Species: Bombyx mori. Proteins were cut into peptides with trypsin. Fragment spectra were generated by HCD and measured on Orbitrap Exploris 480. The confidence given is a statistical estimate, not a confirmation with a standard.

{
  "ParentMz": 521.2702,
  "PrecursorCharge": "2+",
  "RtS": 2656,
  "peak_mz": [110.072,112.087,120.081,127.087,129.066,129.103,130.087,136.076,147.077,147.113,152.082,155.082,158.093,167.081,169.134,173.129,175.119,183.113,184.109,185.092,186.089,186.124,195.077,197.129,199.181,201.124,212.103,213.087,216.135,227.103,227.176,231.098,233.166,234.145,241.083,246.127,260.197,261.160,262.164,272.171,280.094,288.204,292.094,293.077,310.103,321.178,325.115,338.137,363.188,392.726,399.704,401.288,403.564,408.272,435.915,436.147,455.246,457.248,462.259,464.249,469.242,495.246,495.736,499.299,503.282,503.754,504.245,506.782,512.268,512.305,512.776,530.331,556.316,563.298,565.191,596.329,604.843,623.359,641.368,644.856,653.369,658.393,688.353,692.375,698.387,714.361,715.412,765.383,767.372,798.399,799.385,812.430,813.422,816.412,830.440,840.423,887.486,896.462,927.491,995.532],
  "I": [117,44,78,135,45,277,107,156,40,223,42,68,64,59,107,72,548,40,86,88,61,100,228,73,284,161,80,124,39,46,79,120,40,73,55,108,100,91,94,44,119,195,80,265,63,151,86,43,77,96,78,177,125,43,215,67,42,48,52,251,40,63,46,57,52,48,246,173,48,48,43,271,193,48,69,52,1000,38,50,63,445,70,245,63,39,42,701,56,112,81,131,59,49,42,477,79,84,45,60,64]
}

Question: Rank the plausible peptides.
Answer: NPDGQELIR [99%]

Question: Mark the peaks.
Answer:
* 715.412 = y6
* 175.119 = y1
* 830.440 = y7
* 530.331 = y4
* 464.249 = y8^2+
* 195.077 = b2-NH3
* 288.204 = y2
* 401.288 = y3
* 184.109 = a2
* 212.103 = b2
* 658.393 = y5
* 158.093 = y1-NH3
* 310.103 = b3-NH3
* 927.491 = y8
* 812.430 = y7-H2O
* 641.368 = y5-NH3
* 512.268 = precursor-H2O^2+
* 112.087 = imm R-NH3
* 455.246 = y8-H2O^2+
* 698.387 = y6-NH3
Probably mixed in: IIQPEVSEK, charge 2, m/z 521.79; its peaks: y1 147.113, b2 227.176, y3 363.188, y4 462.259, y6 688.353, y7 816.412